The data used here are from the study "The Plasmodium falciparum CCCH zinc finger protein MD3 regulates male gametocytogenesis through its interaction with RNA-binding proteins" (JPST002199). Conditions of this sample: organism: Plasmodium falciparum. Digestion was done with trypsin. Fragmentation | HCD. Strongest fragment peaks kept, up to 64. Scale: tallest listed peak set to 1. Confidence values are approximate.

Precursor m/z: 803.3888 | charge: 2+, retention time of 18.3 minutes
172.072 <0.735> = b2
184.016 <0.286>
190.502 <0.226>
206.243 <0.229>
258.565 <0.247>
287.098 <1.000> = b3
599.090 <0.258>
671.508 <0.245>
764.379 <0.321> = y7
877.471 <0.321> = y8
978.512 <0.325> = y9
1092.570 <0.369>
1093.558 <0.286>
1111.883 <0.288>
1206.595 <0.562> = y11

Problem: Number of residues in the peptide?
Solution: 15 amino acid residues.

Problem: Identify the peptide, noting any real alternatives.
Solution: NGDLNNTLTESDGKK (almost certain)